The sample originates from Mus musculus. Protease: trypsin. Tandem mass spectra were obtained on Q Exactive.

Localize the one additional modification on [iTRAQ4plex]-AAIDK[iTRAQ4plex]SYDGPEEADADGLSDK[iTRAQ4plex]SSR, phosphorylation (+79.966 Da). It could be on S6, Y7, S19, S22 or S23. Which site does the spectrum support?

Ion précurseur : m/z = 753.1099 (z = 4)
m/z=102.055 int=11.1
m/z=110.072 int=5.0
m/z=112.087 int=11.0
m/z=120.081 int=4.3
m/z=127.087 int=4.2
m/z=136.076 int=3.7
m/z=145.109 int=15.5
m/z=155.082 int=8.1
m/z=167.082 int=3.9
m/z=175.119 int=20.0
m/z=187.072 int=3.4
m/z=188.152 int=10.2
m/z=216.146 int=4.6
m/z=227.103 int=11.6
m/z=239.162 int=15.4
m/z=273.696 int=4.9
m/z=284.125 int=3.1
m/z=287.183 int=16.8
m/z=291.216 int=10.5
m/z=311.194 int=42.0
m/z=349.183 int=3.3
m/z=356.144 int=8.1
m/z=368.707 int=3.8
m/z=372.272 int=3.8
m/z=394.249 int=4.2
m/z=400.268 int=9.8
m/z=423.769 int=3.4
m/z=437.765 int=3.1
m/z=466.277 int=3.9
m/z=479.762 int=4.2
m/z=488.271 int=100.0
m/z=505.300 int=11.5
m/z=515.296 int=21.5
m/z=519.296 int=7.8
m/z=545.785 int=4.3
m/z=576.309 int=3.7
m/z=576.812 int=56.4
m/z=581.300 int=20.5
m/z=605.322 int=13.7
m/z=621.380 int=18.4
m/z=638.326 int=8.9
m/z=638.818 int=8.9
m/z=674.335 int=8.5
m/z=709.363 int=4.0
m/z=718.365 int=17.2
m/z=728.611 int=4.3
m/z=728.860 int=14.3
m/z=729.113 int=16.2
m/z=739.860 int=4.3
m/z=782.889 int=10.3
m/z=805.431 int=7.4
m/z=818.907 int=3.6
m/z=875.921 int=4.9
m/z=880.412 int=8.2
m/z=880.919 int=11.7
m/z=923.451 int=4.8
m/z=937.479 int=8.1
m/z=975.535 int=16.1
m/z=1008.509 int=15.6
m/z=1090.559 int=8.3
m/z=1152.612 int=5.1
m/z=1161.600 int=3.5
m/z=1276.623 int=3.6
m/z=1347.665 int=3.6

Take y4++ at 311.194, y5++ at 368.707 and y4 at 621.380: this evidence fits S19 and not S22. There is a fit between y4++ at 311.194, y5++ at 368.707 and y4 at 621.380 and S19, and none between y4++ at 311.194, y5++ at 368.707 and y4 at 621.380 and S23. b8++ at 576.812, b9++ at 605.322 and b11++ at 718.365 can be explained by S19 but not by Y7. Modification site S19, peptide [iTRAQ4plex]-AAIDK[iTRAQ4plex]SYDGPEEADADGLS[Phospho]DK[iTRAQ4plex]SSR.

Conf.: 0.99
What each peak is:
| m/z | ion |
|---|---|
| 102.055 | imm(E) |
| 112.087 | imm(R-NH3) |
| 127.087 | int. GP-CO |
| 136.076 | imm(Y) |
| 145.109 | cleaved tag |
| 155.082 | int. GP |
| 175.119 | y1 |
| 187.072 | int. AD |
| 188.152 | a1 |
| 216.146 | b1 |
| 227.103 | int. PE |
| 284.125 | int. GPE |
| 287.183 | b2 |
| 311.194 | y4++ |
| 349.183 | y3 |
| 356.144 | int. PEE |
| 368.707 | y5++ |
| 372.272 | a3 |
| 394.249 | b5++ |
| 400.268 | b3 |
| 437.765 | b6++ |
| 488.271 | y8-H3PO4++ |
| 515.296 | b4 |
| 519.296 | b7++ |
| 545.785 | y9-H3PO4++ |
| 576.812 | b8++ |
| 581.300 | y10-H3PO4++ |
| 605.322 | b9++ |
| 621.380 | y4 |
| 638.326 | int. DK[iTRAQ4plex]SY |
| 638.818 | y11-H3PO4++ |
| 674.335 | y12-H3PO4++ |
| 709.363 | b11-H2O++ |
| 718.365 | b11++ |
| 728.611 | precursor-H3PO4++++ |
| 728.860 | precursor-H3PO4++++ isotope |
| 729.113 | precursor-H3PO4++++ 2nd isotope |
| 782.889 | b12++ |
| 805.431 | y6-H3PO4 |
| 875.921 | b14++ |
| 880.412 | y16-H3PO4++ |
| 880.919 | y16-H3PO4++ isotope |
| 975.535 | y8-H3PO4 |
| 1090.559 | y9-H3PO4 |
| 1152.612 | b8 |
| 1161.600 | y10-H3PO4 |
| 1276.623 | y11-H3PO4 |
| 1347.665 | y12-H3PO4 |